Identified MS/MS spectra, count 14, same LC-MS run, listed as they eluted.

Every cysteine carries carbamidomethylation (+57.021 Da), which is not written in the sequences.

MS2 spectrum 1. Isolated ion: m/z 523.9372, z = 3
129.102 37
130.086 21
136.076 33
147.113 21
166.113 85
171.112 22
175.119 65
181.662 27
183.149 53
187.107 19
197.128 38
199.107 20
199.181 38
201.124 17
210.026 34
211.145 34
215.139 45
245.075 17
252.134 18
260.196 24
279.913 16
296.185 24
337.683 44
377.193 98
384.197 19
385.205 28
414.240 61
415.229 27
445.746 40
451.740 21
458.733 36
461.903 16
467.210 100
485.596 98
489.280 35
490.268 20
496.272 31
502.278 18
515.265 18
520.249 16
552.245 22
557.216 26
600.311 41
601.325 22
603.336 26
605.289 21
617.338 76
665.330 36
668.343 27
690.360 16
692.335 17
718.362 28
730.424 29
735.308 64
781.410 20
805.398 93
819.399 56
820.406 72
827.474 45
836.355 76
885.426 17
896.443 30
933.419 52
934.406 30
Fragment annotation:
y1: 175.12
y2++: 166.11
y5++: 337.68
y7++: 451.74
y10++: 600.31
y12+++: 485.60
b6: 668.34
b7: 781.41
b8: 896.44
y7-NH3: 885.43
a2: 187.11
Proposed peptide: DVRPAELDEVDRR
Reliability: near certain
Share of listed intensity explained: 20%; Bond coverage: 7 of 12; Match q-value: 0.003; Protein's organism: Mycobacterium tuberculosis; Residues the ladder does not order: V2-R3, P4-E6, E9-D11

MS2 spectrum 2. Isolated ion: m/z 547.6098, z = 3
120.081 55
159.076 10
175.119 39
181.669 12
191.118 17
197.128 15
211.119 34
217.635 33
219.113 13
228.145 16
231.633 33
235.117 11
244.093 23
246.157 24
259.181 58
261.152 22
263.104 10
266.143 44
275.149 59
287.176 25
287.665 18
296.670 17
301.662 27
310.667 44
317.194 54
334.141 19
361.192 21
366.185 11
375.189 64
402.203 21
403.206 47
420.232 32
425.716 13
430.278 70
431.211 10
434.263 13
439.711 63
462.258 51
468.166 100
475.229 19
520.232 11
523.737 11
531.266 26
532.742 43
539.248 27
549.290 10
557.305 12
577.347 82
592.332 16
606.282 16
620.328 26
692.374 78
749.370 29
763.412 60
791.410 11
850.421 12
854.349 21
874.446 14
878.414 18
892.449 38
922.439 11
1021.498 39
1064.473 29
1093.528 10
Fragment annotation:
y1: 175.12
y2: 246.16
y3: 317.19
y4: 430.28
y5: 577.35
y6: 692.37
y7: 763.41
y8: 892.45
y9: 1021.50
b2: 228.15
b4: 462.26
b4++: 231.63
b5: 549.29
b5++: 275.15
b6: 620.33
b6++: 310.67
b7: 749.37
b7++: 375.19
b8: 878.41
b8++: 439.71
b9++: 475.23
b10: 1064.47
b10++: 532.74
b11++: 606.28
y8-H2O: 874.45
b2-NH3: 211.12
b5-H2O++: 266.14
b6-H2O++: 301.66
b7-H2O++: 366.19
b10-H2O++: 523.74
a4: 434.26
a6: 592.33
a8: 850.42
internal SA: 159.08
internal DF: 263.10
internal ADF: 334.14
imm F: 120.08
Proposed peptide: ARPHSAEEADFLAAR
Reliability: near certain
Share of listed intensity explained: 67%; Bond coverage: 12 of 14; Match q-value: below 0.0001; Protein's organism: Mycobacterium tuberculosis; Residues the ladder does not order: A1-R2, P3-H4

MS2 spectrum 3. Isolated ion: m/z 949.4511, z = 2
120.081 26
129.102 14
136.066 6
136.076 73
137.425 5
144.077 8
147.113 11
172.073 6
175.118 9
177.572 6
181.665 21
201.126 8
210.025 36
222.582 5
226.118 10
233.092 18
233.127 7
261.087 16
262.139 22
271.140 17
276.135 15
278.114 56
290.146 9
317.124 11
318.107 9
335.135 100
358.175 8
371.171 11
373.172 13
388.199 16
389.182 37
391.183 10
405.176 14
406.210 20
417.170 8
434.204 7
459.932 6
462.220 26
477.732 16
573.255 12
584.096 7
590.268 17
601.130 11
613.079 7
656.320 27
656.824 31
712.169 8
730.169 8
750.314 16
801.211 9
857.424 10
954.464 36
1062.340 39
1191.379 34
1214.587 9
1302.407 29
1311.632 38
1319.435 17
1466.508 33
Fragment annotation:
y1: 175.12
y2: 290.15
y3: 405.18
y8: 857.42
y9: 954.46
y9++: 477.73
y11: 1214.59
y12: 1311.63
y12++: 656.32
a2: 201.13
internal PPY: 358.18
imm Y: 136.08
y12++ iso1: 656.82
Proposed peptide: EVATGEPPYPPAVGQDDR
Reliability: very likely
Share of listed intensity explained: 26%; Bond coverage: 7 of 17; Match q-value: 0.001; Protein's organism: Mycobacterium tuberculosis; Residues the ladder does not order: E1-E6, P8-Y9, P11-Q15

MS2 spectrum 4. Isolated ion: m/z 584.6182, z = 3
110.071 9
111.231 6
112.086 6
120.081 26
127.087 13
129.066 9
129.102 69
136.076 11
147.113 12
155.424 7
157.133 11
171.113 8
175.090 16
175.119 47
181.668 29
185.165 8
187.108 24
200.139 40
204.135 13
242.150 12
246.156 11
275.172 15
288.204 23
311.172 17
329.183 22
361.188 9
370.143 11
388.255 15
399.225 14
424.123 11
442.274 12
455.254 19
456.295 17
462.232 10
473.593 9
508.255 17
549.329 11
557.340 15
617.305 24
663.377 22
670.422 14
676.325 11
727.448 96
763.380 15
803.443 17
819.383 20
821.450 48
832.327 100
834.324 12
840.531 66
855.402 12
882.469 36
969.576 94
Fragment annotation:
y1: 147.11
y2: 204.14
y3: 275.17
y4: 388.26
y6: 663.38
y8: 821.45
b7: 832.33
y1-H2O: 129.10
y2-NH3: 187.11
y8-H2O: 803.44
b2-NH3++: 120.08
internal LAG: 242.15
imm R-NH3: 112.09
Proposed peptide: VRDECGDVGTFQLAGK
Reliability: very likely
Share of listed intensity explained: 31%; Bond coverage: 7 of 15; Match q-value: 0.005; Protein's organism: Mycobacterium tuberculosis; Residues the ladder does not order: V1-D7, G9-T10, F11-Q12
Probably co-isolated: AKELGLTPLAR [z=2] - y1 175.12, b2 200.14, y2 246.16, b3 329.18, y4 456.30, y5 557.34, y6 670.42, y7 727.45, y8 840.53, y9 969.58

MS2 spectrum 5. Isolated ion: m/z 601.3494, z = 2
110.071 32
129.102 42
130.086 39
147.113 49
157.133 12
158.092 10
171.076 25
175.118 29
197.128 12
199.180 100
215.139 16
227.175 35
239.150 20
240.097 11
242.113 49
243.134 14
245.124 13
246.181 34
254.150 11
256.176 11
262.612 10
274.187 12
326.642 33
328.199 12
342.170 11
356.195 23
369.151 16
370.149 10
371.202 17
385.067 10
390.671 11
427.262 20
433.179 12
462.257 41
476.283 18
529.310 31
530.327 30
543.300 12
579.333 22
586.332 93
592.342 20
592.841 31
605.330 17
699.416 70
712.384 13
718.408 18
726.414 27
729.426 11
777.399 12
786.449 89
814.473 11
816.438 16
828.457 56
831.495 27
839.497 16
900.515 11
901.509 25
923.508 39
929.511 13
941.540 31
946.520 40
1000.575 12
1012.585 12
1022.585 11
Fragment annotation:
y1: 175.12
y4: 476.28
y5: 605.33
y6: 718.41
y7: 831.50
y8: 946.52
b2: 256.18
b3: 371.20
b6: 726.41
b7: 839.50
y1-NH3: 158.09
y2-NH3: 245.12
y7-NH3: 814.47
y9-NH3++: 543.30
b2-NH3: 239.15
precursor-H2O++: 592.34
precursor-NH3++: 592.84
Proposed peptide: VRDLLELTSR
Reliability: near certain
Share of listed intensity explained: 21%; Bond coverage: 7 of 9; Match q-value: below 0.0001; Protein's organism: Mycobacterium tuberculosis; Residues the ladder does not order: V1-R2, T8-S9
Probably co-isolated: STALELGPSGIR [z=2] - y5 529.31, y6 586.33, y7 699.42, y8 828.46, y9 941.54

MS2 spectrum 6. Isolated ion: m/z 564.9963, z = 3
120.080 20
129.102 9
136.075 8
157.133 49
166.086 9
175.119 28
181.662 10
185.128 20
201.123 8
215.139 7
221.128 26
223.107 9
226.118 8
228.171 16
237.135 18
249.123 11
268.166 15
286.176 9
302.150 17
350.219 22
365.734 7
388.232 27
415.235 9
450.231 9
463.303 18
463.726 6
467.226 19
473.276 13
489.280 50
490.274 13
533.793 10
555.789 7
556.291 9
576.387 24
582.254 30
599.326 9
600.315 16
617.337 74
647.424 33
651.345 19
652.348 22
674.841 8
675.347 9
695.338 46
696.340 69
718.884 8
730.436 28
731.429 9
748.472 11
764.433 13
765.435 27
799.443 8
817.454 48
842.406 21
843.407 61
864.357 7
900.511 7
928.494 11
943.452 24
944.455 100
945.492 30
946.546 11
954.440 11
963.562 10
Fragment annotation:
y1: 175.12
y4: 388.23
y5: 489.28
y6: 617.34
y8: 817.45
b2: 237.14
b3: 350.22
b4: 463.30
b5: 576.39
b6: 647.42
b7: 748.47
b9: 963.56
y6-H2O: 599.33
y6-NH3: 600.32
y8-H2O: 799.44
b7-H2O++: 365.73
b9-H2O++: 473.28
Proposed peptide: VHLLLATQSLQTGGVR
Reliability: near certain
Share of listed intensity explained: 31%; Bond coverage: 12 of 15; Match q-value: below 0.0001; Protein's organism: Mycobacterium tuberculosis; Residues the ladder does not order: V1-H2, G13-V15
Probably co-isolated: ALTFIDYER [z=2] - b2 185.13, b3 286.18, y3 467.23, y4 582.25, y5 695.34, y6 842.41, y7 943.45

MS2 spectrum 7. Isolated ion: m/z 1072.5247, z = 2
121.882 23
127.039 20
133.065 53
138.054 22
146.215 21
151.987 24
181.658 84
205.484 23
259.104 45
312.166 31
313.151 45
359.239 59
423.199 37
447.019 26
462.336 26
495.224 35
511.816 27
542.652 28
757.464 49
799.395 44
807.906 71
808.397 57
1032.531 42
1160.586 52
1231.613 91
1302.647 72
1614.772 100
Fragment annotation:
y3: 359.24
y7: 757.46
y9: 1032.53
y10: 1160.59
y11: 1231.61
y12: 1302.65
y15: 1614.77
y15++: 807.91
b3: 259.10
y15-NH3++: 799.40
internal PNT: 313.15
Proposed peptide: SNGVTAPNTAAQCDVIADALR
Reliability: very likely
Share of listed intensity explained: 56%; Bond coverage: 8 of 20; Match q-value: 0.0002; Protein's organism: Mycobacterium tuberculosis; Residues the ladder does not order: S1-G3, V4-A6, P7-T9, C13-D14, V15-D18, A19-R21

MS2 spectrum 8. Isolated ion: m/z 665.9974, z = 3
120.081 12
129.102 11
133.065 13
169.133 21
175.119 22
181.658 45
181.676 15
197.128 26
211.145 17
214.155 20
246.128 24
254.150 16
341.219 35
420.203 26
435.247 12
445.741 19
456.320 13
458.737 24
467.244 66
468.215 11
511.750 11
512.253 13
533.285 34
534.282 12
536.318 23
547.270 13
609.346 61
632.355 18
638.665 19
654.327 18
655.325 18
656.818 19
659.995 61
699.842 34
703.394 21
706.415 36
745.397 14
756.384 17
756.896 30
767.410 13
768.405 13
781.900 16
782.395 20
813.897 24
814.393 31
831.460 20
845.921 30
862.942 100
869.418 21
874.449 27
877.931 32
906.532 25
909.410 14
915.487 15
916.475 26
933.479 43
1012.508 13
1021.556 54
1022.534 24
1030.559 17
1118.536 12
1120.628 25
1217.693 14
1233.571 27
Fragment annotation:
y1: 175.12
y4: 536.32
y11++: 699.84
y12++: 756.38
y13++: 813.90
y14++: 877.93
y8-H2O++: 511.75
y8-NH3++: 512.25
y13-CH4SO++: 781.90
y14-NH3++: 869.42
b4-NH3: 468.22
a2: 214.16
precursor-H2O+++: 660.00
imm F: 120.08
y13-CH4SO++ iso1: 782.40
y13++ iso1: 814.39
Proposed peptide: QLQDLSDREM(ox)LDLFTR
Reliability: very likely
Share of listed intensity explained: 23%; Bond coverage: 6 of 15; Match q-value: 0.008; Protein's organism: Mycobacterium tuberculosis; Residues the ladder does not order: Q1-L2, S6-D12, L13-T15
Probably co-isolated: IPVDSIYSPVLK [z=2] - b2 211.15, y4 456.32, y6 706.42, y8 906.53, y9 1021.56, y10 1120.63

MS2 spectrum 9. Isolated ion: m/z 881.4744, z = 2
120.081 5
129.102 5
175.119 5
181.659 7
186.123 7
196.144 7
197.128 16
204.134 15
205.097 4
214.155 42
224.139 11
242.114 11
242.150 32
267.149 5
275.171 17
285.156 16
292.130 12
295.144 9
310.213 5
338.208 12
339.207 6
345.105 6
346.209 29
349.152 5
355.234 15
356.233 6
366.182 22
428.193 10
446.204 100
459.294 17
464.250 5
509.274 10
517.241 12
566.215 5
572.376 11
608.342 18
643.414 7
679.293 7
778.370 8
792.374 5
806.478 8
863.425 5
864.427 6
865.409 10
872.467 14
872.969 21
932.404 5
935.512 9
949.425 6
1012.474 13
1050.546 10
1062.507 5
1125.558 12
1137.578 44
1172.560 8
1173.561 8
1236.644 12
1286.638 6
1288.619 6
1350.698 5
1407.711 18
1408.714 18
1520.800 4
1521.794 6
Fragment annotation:
y2: 204.13
y3: 275.17
y4: 346.21
y5: 459.29
y6: 572.38
y7: 643.41
y8: 806.48
y9: 935.51
y10: 1050.55
y11: 1137.58
y12: 1236.64
y13: 1350.70
y14: 1407.71
y15: 1520.80
b2: 242.15
b3: 355.23
y1-H2O: 129.10
y2-H2O: 186.12
b2-H2O: 224.14
b3-NH3: 338.21
b5-NH3: 509.27
b6-NH3: 608.34
b11-H2O: 1172.56
a2: 214.16
precursor-H2O++: 872.47
internal IGN: 285.16
precursor-H2O++ iso1: 872.97
b11-H2O iso1: 1173.56
y14 iso1: 1408.71
y15 iso1: 1521.79
Proposed peptide: QLIGNVSDEYALLAAGK
Reliability: near certain
Share of listed intensity explained: 56%; Bond coverage: 14 of 16; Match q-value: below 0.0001; Protein's organism: Mycobacterium tuberculosis; Residues the ladder does not order: Q1-L2, G16-K17
Probably co-isolated: NDDMYLFSPYDVER [z=2] - y1 175.12, b3 345.11, y6 778.37, y7 865.41, y8 1012.47, y9 1125.56, y10 1288.62

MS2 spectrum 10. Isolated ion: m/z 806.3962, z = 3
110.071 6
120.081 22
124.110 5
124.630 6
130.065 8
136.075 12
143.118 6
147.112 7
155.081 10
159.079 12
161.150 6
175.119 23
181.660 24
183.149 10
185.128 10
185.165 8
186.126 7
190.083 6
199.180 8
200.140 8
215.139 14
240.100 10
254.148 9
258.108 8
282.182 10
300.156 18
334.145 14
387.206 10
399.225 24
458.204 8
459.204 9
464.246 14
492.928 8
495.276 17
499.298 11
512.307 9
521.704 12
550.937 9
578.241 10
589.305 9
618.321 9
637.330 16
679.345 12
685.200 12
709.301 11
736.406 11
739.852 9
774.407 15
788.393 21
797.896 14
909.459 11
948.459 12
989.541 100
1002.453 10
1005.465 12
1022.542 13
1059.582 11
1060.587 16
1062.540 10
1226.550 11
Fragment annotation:
y1: 175.12
y5: 637.33
y6: 736.41
y9: 989.54
y9++: 495.28
y10: 1060.59
b2: 258.11
b2-H2O: 240.10
internal PGV: 254.15
internal LAP: 282.18
imm Y: 136.08
Proposed peptide: EQWDDGNNTLALAPGVVVAYER
Reliability: very likely
Share of listed intensity explained: 30%; Bond coverage: 6 of 21; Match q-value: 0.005; Protein's organism: Mycobacterium tuberculosis; Residues the ladder does not order: E1-Q2, W3-L12, P14-V16, V18-E21

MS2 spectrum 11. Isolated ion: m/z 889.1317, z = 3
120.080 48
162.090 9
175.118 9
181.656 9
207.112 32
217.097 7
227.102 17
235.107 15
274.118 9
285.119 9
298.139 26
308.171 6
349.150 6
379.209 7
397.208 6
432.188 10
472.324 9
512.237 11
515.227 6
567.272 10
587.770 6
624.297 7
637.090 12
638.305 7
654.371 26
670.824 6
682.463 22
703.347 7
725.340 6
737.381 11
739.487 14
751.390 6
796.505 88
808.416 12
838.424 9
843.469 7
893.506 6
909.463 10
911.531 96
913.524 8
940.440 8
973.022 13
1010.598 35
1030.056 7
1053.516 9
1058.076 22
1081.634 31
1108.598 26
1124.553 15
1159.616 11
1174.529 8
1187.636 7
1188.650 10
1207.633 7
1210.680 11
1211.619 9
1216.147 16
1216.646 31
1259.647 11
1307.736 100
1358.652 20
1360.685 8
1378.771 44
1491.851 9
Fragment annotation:
y1: 175.12
y4: 472.32
y6: 682.46
y7: 739.49
y8: 796.51
y9: 911.53
y10: 1010.60
y11: 1081.63
y12: 1210.68
y13: 1307.74
y13++: 654.37
y14: 1378.77
y15: 1491.85
y17++: 843.47
y19++: 973.02
y21++: 1058.08
y22++: 1108.60
y24++: 1187.64
y25++: 1216.15
y26++: 1259.65
b2: 235.11
b4: 349.15
b12: 1174.53
b12++: 587.77
b14: 1358.65
y25-NH3++: 1207.63
b2-H2O: 217.10
b3-H2O: 274.12
b5-H2O: 432.19
b8-H2O: 703.35
b14-H2O++: 670.82
a2: 207.11
internal PE: 227.10
internal APE: 298.14
internal GHI: 308.17
internal GHIA: 379.21
internal PEAV: 397.21
internal PEAVD: 512.24
imm F: 120.08
y25++ iso1: 1216.65
Proposed peptide: FSGGTTGLCVGHIAPEAVDGGPIALLR
Reliability: near certain
Share of listed intensity explained: 81%; Bond coverage: 20 of 26; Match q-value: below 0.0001; Protein's organism: Mycobacterium tuberculosis; Residues the ladder does not order: G7-L8, C9-V10, G11-H12, P22-I23, A24-L26

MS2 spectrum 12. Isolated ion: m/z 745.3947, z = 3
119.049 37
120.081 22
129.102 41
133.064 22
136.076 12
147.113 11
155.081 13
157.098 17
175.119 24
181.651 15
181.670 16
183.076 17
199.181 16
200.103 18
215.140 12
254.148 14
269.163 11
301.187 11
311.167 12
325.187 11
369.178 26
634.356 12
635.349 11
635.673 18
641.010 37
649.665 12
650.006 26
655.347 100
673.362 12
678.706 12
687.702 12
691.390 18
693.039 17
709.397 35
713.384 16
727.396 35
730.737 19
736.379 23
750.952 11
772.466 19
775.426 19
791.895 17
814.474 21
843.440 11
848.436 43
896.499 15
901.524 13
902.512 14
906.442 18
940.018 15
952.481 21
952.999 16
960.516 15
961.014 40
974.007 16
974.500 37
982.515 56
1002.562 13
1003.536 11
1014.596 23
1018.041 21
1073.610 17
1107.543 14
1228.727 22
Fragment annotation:
y1: 147.11
y7: 772.47
y9: 1014.60
y11: 1228.73
y16++: 814.47
y19++: 1018.04
b2: 200.10
y1-H2O: 129.10
b2-NH3: 183.08
imm Y: 136.08
Proposed peptide: AQDEYGAASITILEGLEAVRK
Reliability: very likely
Share of listed intensity explained: 15%; Bond coverage: 6 of 20; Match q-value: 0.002; Protein's organism: Mycobacterium tuberculosis; Residues the ladder does not order: A1-Q2, D3-Y5, G6-I10, T11-I12, L13-E14, G15-R20

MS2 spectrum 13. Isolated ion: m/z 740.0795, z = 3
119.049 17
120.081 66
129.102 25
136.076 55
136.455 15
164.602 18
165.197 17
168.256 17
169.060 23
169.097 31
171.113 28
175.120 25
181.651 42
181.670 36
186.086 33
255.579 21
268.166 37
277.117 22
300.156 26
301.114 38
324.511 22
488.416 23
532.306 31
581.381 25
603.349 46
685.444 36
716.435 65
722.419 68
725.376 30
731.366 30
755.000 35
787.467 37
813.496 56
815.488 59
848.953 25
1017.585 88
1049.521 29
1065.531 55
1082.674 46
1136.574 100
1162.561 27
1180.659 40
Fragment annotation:
y6: 532.31
y7: 603.35
y8: 716.44
y9: 815.49
y12: 1082.67
b9: 1065.53
b10: 1136.57
y1-H2O: 129.10
internal PAV: 268.17
imm F: 120.08
Proposed peptide: ESGRFIVFEAPAVVLATGGIGK
Reliability: very likely
Share of listed intensity explained: 34%; Bond coverage: 6 of 21; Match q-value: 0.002; Protein's organism: Mycobacterium tuberculosis; Residues the ladder does not order: E1-E9, P11-V13, T17-K22

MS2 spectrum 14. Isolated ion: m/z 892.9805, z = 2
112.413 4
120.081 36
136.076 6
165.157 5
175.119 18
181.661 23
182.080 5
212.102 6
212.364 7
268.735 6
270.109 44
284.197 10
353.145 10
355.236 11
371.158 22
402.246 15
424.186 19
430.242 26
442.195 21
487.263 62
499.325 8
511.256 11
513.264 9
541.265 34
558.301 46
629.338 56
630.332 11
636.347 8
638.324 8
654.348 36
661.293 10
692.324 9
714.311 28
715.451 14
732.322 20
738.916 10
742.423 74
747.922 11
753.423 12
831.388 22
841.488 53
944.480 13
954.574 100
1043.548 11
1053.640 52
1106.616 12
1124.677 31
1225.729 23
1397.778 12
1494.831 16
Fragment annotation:
y1: 175.12
y4: 430.24
y5: 487.26
y6: 558.30
y7: 629.34
y8: 742.42
y9: 841.49
y10: 954.57
y11: 1053.64
y12: 1124.68
y13: 1225.73
y15: 1397.78
y16: 1494.83
y16++: 747.92
b7: 732.32
b8: 831.39
b9: 944.48
b10: 1043.55
y16-H2O++: 738.92
b7-H2O: 714.31
internal GPG: 212.10
internal PGD: 270.11
internal AVL: 284.20
internal VLAA: 355.24
internal PGDT: 371.16
internal PGDTA: 442.20
internal PGDTAV: 541.27
imm F: 120.08
Proposed peptide: (ac)-TFPGDTAVLVLAAGPGTR
Reliability: near certain
Share of listed intensity explained: 78%; Bond coverage: 13 of 17; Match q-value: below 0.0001; Protein's organism: Mycobacterium tuberculosis; Residues the ladder does not order: T1-F2, G4-D5, P15-T17

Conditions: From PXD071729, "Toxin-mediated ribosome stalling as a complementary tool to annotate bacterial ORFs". Species sampled: Mycobacterium tuberculosis H37Rv. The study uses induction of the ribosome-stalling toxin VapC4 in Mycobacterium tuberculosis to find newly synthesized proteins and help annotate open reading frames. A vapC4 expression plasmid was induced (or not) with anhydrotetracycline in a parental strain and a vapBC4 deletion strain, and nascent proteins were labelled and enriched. For digestion, trypsin was used. Mass spectrometer used: Orbitrap Eclipse.